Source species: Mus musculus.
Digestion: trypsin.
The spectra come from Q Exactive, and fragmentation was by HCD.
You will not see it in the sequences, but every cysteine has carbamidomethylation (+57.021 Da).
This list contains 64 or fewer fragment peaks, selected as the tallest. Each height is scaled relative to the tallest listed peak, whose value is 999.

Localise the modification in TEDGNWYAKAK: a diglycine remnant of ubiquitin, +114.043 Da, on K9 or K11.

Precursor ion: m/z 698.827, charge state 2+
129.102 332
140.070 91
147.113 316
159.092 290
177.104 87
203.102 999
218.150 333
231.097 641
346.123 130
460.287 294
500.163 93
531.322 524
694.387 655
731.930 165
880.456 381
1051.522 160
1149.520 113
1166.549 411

On the basis of y1 at 147.113 and y2 at 218.150, the site that fits is K9, not K11. The modification is assigned to K9: TEDGNWYAK[+114.0429]AK.

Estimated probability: 99%
Identified fragments:
* 147.113 = y1
* 218.150 = y2
* 460.287 = y3
* 531.322 = y4
* 694.387 = y5
* 880.456 = y6
* 1051.522 = y8
* 1166.549 = y9
* 231.097 = b2
* 346.123 = b3
* 129.102 = y1-H2O
* 1149.520 = y9-NH3
* 500.163 = b5-NH3
* 203.102 = a2
* 159.092 = Imm-W